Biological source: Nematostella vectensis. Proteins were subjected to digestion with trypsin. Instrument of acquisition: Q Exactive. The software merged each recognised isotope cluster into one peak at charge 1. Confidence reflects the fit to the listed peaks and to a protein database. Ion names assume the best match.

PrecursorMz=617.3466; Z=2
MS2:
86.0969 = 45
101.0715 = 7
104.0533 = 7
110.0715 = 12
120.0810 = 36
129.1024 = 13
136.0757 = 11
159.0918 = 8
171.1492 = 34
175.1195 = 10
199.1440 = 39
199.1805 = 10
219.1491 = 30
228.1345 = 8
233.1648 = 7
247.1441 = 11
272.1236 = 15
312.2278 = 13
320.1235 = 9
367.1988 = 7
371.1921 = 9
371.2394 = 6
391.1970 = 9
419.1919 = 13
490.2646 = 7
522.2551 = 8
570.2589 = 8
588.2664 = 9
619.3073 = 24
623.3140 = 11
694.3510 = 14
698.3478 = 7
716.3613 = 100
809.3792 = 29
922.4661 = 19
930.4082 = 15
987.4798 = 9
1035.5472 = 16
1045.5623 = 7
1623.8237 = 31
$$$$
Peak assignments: 86.0969 imm(L/I); 199.1440 b2; 171.1492 a2; 809.3792 y8; 922.4661 y9; 1035.5472 y10; 694.3510 y7; 312.2278 b3; 129.1024 y1-H2O; 136.0757 imm(Y); 623.3140 y6; 101.0715 imm(Q); 367.1988 y3
First choice: VVILDAGAQYGK - firm, 99%
Mass error: +1.7 ppm
Matched intensity: 38%
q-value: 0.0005
Observed mass: 1232.679 Da
Stretches of unproven order: G7-Q9, Y10-K12